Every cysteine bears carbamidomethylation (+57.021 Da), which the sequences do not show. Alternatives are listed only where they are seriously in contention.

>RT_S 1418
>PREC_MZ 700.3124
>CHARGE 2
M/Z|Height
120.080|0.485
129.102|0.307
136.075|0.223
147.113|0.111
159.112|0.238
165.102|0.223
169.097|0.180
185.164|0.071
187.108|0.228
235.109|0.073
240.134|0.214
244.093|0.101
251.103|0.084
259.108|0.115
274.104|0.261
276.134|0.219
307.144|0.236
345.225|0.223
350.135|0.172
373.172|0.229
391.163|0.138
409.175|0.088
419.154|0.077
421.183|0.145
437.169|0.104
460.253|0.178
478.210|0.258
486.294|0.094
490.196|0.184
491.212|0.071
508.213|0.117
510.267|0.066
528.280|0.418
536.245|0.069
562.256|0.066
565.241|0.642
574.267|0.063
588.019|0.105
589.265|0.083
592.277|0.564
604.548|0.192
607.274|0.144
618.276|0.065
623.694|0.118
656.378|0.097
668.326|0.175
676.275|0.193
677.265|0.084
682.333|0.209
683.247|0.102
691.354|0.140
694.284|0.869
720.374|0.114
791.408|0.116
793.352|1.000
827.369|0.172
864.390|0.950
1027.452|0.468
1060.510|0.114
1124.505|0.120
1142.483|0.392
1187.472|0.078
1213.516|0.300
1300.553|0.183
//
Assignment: VSAN(+0.98)YAVESGNCK, probability 99%
Modifications: deamidation on N4 | Monoisotopic mass: 1398.6085 Da | Precursor mass error: +1.2 ppm | Share of listed intensity explained: 60% | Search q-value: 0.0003 | Observed mass: 1398.610 Da | Order taken from the database: none
Labelled peaks:
- 147.113: y1 +K
- 307.144: y2 +C
- 421.183: y3 +N
- 478.210: y4 +G
- 565.241: y5 +S
- 694.284: y6 +E
- 793.352: y7 +V
- 864.390: y8 +A
- 1027.452: y9 +Y
- 1142.483: y10 +N(+0.98)
- 1213.516: y11 +A
- 1300.553: y12 +S
- 187.108: b2 +VS
- 373.172: b4 +AN(+0.98)
- 607.274: b6 +YA
- 129.102: y1-H2O
- 676.275: y6-H2O
- 677.265: y6-NH3
- 169.097: b2-H2O
- 240.134: b3-H2O
- 589.265: b6-H2O
- 159.112: a2
- 235.109: int(YA)
- 274.104: int(SAN(+0.98))
- 350.135: int(AN(+0.98)Y)
- 437.169: int(SAN(+0.98)Y)
- 136.075: Y immonium

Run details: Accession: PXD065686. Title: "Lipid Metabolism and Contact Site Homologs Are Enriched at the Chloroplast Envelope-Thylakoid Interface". The specimen is from Lathyrus oleraceus. Experimental condition: material: chloroplast membrane fraction; extract: sucrose gradient membrane fraction, in-gel tryptic digest. Protein cleavage by trypsin. The measurements were made on Orbitrap Eclipse.